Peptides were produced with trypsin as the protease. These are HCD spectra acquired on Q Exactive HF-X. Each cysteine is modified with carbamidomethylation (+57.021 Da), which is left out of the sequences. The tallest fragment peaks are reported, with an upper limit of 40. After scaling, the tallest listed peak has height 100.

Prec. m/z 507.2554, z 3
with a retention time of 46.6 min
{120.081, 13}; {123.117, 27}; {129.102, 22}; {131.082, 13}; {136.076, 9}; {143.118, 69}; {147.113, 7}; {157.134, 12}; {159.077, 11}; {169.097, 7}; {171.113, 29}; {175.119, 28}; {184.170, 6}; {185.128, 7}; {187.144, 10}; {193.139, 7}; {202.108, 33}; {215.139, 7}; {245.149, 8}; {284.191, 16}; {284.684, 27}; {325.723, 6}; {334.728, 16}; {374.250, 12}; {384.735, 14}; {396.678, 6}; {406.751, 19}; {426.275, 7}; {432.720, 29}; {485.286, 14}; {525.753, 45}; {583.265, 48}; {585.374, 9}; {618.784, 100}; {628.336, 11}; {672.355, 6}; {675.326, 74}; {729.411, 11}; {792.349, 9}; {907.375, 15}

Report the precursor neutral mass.
Multiplying (m/z − 1.00728) by 3 gives a neutral mass of 1518.744 Da.

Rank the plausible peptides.
  GLLADADQERFER (secure)

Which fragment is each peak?
imm(F): 120.081
a2: 143.118
int LA-CO: 157.134
b2: 171.113
y1: 175.119
int LA: 185.128
y6(2+): 432.720
y8(2+): 525.753
y9(2+): 583.265
y10(2+): 618.784
y11(2+): 675.326

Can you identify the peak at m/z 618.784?
For m/z 618.784, the assignment is y10(2+): the last 10 residues (ADADQERFER), charge 2+.

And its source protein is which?
Light harvesting complex protein (LHCP43, D7G1R8), residues 59 to 71 (not unique: other genes encoding it, 1).

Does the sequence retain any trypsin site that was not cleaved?
Cleavage did not occur after R10; the total is 1.